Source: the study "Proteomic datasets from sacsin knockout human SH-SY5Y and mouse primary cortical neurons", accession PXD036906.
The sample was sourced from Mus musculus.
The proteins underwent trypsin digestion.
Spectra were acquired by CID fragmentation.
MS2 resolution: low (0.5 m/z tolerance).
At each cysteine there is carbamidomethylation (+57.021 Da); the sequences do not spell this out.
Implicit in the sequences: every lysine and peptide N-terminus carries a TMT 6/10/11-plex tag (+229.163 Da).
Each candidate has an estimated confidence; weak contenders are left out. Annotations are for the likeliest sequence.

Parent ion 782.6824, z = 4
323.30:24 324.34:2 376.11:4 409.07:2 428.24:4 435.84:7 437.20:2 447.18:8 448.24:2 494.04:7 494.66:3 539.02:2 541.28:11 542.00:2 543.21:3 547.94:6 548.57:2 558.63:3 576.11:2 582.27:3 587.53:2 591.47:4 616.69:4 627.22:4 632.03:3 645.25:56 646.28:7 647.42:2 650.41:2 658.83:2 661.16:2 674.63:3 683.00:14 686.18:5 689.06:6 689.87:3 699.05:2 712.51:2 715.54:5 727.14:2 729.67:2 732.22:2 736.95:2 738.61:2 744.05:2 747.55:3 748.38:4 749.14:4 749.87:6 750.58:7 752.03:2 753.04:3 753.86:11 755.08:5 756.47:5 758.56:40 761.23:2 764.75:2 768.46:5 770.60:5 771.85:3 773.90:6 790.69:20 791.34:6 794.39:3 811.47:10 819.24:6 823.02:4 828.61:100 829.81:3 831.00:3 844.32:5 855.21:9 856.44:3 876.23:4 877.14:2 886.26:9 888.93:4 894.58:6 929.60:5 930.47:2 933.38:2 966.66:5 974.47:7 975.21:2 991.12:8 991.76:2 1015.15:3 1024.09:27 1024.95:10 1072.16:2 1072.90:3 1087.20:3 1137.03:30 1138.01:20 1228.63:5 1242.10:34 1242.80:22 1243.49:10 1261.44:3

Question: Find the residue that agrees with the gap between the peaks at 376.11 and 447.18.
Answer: Observed 71.07, residue mass 71.04, matched to alanine (A).

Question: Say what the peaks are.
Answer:
y1 +K	376.11
y2 +A	447.18
y4 +PT	645.25
y21 2+	1242.80
b15 2+	1024.09
b15 3+	683.00
b17 2+ +PE	1137.03
b18 3+ +P	790.69
b19 2+ +L	1242.10
y8 2+ or y13 3+	541.28
y12 2+ or b10 2+	753.86
y5 or b17 3+	758.56
b11 2+ or y13 2+	811.47
b19 3+ or y21 3+	828.61
y6 or b20-NH3 3+	855.21
y2 13C	448.24
y4 13C	646.28

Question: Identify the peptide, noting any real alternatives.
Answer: KGSSEESVDEDRGLVPEPLPTAK
Est. probability: 99%

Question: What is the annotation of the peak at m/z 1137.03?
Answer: Peak m/z 1137.03 -> b17 2+: the first 17 residues (KGSSEESVDEDRGLVPE), charge 2+.

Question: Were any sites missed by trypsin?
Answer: No cut occurred after K1 and R12, so the count is 2.

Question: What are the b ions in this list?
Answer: b15, b17, b18 and b19.

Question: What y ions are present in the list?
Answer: y1, y2, y4 and y21.